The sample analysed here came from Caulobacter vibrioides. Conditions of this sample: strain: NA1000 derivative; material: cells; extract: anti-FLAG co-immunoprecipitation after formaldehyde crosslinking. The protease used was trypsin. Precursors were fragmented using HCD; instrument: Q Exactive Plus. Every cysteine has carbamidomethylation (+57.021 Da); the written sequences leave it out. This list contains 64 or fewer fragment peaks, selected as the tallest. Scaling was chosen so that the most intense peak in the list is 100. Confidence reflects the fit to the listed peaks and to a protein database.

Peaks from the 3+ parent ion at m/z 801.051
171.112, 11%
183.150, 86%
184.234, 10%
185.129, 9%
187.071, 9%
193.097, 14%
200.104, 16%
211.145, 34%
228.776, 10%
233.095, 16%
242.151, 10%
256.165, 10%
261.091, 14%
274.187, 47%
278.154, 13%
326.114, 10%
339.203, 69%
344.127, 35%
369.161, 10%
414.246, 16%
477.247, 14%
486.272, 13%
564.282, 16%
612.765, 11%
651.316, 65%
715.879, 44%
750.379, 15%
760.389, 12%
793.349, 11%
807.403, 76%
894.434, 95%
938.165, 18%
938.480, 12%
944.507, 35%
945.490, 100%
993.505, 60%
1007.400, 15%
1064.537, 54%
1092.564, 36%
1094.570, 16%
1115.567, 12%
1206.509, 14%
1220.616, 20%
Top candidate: EMTASTFGEAQALAVSGVSSGAAMK
Match confidence: 0.90
Theoretical neutral mass: 2400.1301 Da
Matched intensity: 48%
Backbone bonds with an ion: 10 of 24
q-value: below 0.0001
From protein: M10 peptidase-related protein (CCNA_02693, A0A0H3CBA4)
Residues: 581-605
Taxon: Caulobacter vibrioides
Marked peaks: 171.112 [AV internal], 185.129 [AL internal], 187.071 [GE internal], 200.104 [AQ internal], 233.095 [a2], 256.165 [ALA internal], 261.091 [b2], 278.154 [y2], 344.127 [b3-H2O], 477.247 [y5], 564.282 [y6], 651.316 [y7], 715.879 [y16-NH3(2+)], 750.379 [y8], 807.403 [y9], 894.434 [y10], 993.505 [y11], 1064.537 [y12], 1206.509 [b12-H2O]